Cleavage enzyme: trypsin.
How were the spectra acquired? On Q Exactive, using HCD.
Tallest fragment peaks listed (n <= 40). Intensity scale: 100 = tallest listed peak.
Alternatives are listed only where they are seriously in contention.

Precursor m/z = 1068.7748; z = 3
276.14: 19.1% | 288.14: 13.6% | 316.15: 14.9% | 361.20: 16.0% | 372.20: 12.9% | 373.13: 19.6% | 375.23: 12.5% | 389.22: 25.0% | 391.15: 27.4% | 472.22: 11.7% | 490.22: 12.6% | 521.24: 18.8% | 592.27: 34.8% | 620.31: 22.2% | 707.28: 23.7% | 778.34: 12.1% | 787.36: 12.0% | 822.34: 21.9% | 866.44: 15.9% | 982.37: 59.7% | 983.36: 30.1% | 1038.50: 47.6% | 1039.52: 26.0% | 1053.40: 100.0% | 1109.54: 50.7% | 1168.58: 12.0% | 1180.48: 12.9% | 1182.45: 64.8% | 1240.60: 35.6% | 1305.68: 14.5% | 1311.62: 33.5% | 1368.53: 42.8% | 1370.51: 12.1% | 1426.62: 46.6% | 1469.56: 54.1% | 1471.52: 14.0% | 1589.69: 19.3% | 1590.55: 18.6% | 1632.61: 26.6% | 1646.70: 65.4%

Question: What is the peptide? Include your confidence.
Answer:
* QFLYGGC(+57.02)EGNANNFYTWEAC(+57.02)DDAC(+57.02)WR (confidence 99%)

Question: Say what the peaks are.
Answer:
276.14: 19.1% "b2" | 288.14: 13.6% "internal TW" | 316.15: 14.9% "none" | 361.20: 16.0% "y2" | 372.20: 12.9% "b3-NH3" | 373.13: 19.6% "none" | 375.23: 12.5% "none" | 389.22: 25.0% "b3" | 391.15: 27.4% "none" | 472.22: 11.7% "none" | 490.22: 12.6% "none" | 521.24: 18.8% "y3" | 592.27: 34.8% "y4" | 620.31: 22.2% "none" | 707.28: 23.7% "none" | 778.34: 12.1% "none" | 787.36: 12.0% "none" | 822.34: 21.9% "y6" | 866.44: 15.9% "none" | 982.37: 59.7% "y7" | 983.36: 30.1% "none" | 1038.50: 47.6% "none" | 1039.52: 26.0% "none" | 1053.40: 100.0% "y8" | 1109.54: 50.7% "none" | 1168.58: 12.0% "none" | 1180.48: 12.9% "b11-NH3" | 1182.45: 64.8% "y9" | 1240.60: 35.6% "none" | 1305.68: 14.5% "none" | 1311.62: 33.5% "none" | 1368.53: 42.8% "y10" | 1370.51: 12.1% "none" | 1426.62: 46.6% "none" | 1469.56: 54.1% "y11" | 1471.52: 14.0% "none" | 1589.69: 19.3% "none" | 1590.55: 18.6% "none" | 1632.61: 26.6% "none" | 1646.70: 65.4% "none"

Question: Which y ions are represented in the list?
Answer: y2, y3, y4, y6, y7, y8, y9, y10 and y11.

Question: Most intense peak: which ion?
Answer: That peak, m/z 1053.40, is y8: the last 8 residues (ACDDACWR), charge 1+.

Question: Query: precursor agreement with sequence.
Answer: The error is +13.4 ppm relative to the theoretical m/z of 1068.7605.